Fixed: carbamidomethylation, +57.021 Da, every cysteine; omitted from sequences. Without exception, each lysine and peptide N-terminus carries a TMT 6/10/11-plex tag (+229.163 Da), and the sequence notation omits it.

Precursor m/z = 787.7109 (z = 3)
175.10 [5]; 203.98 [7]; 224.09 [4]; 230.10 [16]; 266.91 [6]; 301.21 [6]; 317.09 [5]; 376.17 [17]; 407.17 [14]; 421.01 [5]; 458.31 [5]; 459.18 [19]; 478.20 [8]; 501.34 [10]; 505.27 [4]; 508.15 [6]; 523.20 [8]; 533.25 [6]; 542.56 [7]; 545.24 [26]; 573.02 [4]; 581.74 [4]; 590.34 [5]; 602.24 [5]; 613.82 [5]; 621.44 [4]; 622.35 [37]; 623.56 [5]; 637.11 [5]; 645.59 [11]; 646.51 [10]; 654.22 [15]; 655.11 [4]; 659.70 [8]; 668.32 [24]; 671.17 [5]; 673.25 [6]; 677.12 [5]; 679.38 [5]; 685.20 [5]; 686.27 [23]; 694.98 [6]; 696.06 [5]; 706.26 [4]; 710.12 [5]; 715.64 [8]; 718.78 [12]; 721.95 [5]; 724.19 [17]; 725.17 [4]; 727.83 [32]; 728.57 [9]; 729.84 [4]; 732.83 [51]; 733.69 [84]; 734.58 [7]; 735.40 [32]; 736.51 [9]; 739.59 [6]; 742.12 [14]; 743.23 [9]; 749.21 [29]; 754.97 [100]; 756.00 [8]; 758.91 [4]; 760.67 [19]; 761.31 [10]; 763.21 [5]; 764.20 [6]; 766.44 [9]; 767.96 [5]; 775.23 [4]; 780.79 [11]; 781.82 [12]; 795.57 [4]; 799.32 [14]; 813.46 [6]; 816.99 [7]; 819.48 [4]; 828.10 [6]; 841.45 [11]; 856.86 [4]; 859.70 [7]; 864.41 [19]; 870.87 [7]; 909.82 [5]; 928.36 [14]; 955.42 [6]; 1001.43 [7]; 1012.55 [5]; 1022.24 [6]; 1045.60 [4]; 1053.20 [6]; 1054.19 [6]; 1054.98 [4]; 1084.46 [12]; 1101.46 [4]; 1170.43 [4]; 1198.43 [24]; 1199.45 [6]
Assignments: y1 +K (376.17), y2 +M(+15.99) (523.20), y3 +Y (686.27), y4 +I (799.32), y5 +E (928.36), y10++ (761.31), b1 +S (317.09), b3 +LD (545.24), b4 +G (602.24), b5 +A (673.25), b7-H3PO4 (841.45), b8-H3PO4 (955.42), b8-H3PO4++ (478.20), b9-H3PO4 (1084.46), b10-H3PO4 (1198.43), b12-H3PO4++ (732.83), b14-H3PO4++ (870.87), y3-H2O or b11-H3PO4++ (668.32), p-H3PO4+++ (754.97), b10-H3PO4 M+1 (1199.45)
Suggested sequence: SLDGAS(+79.97)VNENHEIYM(+15.99)K
Posterior probability: 99%
PTMs: phosphorylation on S6 and oxidation on M15
Formula: C92[13C]8H160N23[15N]2O36PS
Precursor mass error: -0.7 ppm
Matched intensity: 33%

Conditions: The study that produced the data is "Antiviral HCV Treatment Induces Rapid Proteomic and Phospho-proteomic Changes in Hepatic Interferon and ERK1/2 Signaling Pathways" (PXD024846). Biological source: Homo sapiens. Sample details: material: liver biopsy; clinical group: chronic hepatitis C virus infection; treatment: before and after direct-acting antiviral therapy mixed in TMT plex. MS used: Orbitrap Fusion. Low-resolution MS/MS; allow 0.5 m/z on fragment masses.